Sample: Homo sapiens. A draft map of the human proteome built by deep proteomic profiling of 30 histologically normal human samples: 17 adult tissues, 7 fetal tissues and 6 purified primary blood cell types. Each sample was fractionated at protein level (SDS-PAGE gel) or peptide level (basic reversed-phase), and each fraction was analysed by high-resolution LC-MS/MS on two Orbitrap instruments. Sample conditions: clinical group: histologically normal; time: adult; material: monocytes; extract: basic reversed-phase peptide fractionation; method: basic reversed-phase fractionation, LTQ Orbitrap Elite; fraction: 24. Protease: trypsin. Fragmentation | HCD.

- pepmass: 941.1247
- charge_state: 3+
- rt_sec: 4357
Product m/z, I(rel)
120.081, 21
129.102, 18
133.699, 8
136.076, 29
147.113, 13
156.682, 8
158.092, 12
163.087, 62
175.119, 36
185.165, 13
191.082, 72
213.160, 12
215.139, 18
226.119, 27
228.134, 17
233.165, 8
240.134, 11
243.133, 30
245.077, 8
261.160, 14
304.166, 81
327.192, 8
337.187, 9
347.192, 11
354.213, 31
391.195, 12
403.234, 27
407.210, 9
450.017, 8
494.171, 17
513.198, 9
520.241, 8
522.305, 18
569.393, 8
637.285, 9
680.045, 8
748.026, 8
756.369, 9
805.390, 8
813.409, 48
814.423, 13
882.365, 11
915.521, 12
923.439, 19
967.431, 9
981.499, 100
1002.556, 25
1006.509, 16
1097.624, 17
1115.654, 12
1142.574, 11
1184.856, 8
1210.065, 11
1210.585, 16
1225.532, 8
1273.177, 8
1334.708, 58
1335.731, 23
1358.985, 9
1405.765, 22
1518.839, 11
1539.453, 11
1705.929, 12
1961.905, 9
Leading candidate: [+43.0058]-FLVEDYC[+57.0215]FADLAPQKPAPPLDTDR (90%)
Chemical formula: C127H189N31O40S
Monoisotopic mass: 2820.3429 Da
Precursor error: +3.3 ppm
Source protein: DNA polymerase delta subunit 2 (POLD2, P49005)
Species: Homo sapiens
Order taken from the database: E4-Y6, C7-D10, L11-A12, P13-K15, P16-A17, P18-D21, T22-D23
Peak labels: [(981.499, "y9"), (304.166, "b2"), (191.082, "b1"), (163.087, "a1"), (1334.708, "y12"), (813.409, "y7"), (175.119, "y1"), (354.213, "int(PQK)"), (136.076, "immonium Y"), (226.119, "int(PQ)"), (403.234, "b3"), (120.081, "immonium F"), (522.305, "int(PQKPA)"), (494.171, "int(C[+57.0215]FAD)"), (1006.509, "y18²⁺"), (185.165, "int(LV-CO)"), (158.092, "y1-NH3"), (391.195, "y3"), (213.160, "int(LV)"), (1210.065, "y21²⁺"), (1518.839, "y14"), (407.210, "y7²⁺"), (245.077, "int(ED)")]